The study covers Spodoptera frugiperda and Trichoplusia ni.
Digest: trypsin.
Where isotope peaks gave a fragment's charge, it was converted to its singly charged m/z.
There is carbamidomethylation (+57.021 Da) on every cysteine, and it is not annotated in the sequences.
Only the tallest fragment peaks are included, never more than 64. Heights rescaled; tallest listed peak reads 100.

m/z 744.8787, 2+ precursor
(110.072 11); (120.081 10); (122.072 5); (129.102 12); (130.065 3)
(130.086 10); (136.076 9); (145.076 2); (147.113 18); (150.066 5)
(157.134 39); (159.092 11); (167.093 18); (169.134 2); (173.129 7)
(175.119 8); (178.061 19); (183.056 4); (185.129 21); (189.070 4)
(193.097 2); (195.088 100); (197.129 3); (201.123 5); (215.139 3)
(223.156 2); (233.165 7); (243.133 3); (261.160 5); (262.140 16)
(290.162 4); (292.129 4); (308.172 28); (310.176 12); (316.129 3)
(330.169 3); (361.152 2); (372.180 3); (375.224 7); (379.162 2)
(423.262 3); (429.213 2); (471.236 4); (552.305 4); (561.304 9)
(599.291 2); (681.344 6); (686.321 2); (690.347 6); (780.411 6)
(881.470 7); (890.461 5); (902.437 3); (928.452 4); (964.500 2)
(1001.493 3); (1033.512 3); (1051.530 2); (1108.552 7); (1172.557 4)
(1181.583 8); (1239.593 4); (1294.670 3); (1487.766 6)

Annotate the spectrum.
[(110.072, "Imm-H"), (129.102, "y1-H2O"), (130.086, "y1-NH3"), (136.076, "Imm-Y"), (147.113, "y1"), (159.092, "Imm-W"), (167.093, "a2"), (173.129, "internal SI-CO"), (195.088, "b2"), (201.123, "internal SI"), (215.139, "internal IE-CO"), (243.133, "internal IE"), (262.140, "y2"), (290.162, "b3-H2O"), (292.129, "internal YQ"), (308.172, "b3"), (316.129, "internal EW"), (330.169, "internal SIE"), (361.152, "internal YQS-H2O"), (375.224, "y3"), (379.162, "internal YQS"), (429.213, "internal IEW"), (471.236, "b4"), (561.304, "y4"), (599.291, "b5"), (686.321, "b6"), (690.347, "y5"), (890.461, "y7"), (928.452, "b8"), (1001.493, "y8-NH3"), (1181.583, "y9"), (1294.670, "y10")]

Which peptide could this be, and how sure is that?
#1 GHIYQSIEWLDK - 99%

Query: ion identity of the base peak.
The ion observed at m/z 195.088 is b2. It represents the first 2 residues (GH), charge 1+.

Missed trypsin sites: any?
No, none.

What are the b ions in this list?
b2, b3, b4, b5, b6 and b8.